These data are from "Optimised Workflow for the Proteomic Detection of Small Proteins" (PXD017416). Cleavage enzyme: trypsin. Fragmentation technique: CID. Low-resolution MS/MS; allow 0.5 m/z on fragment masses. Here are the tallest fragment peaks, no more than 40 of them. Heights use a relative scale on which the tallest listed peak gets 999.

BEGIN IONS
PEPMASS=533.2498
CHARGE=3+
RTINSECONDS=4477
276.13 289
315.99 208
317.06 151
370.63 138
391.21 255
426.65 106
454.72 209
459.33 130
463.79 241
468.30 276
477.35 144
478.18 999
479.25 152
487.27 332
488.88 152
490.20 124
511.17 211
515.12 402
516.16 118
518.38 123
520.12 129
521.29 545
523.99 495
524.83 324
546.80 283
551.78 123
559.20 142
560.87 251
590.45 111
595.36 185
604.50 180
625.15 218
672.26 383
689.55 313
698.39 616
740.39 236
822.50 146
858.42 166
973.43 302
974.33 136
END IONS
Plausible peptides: {"SDEKVLGEDFSDTR": 0.99}
Mods: none | Molecular formula: C66H104N18O28 | Monoisotopic mass: 1596.7267 Da | Error: +0.5 ppm | Intensity explained: 56% | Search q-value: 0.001 | Observed mass: 1596.728 Da | Cleavage: one end was not made by the enzyme | Order not fixed by the main ion series: S1-D2, E3-V5, G7-E8, T13-R14
Matched peaks: 276.13 is y2, 370.63 is y6++, 391.21 is y3, 454.72 is y8-H2O++, 463.79 is y8++, 478.18 is y4, 479.25 is y4 13C, 487.27 is b9++, 511.17 is y9-H2O++, 520.12 is y9++, 551.78 is b10-H2O++, 559.20 is b5, 560.87 is b10++ or y10-H2O++, 595.36 is b11-H2O++, 604.50 is b11++, 672.26 is b6, 698.39 is y12++, 740.39 is y6, 858.42 is b8, 973.43 is b9, 974.33 is b9 13C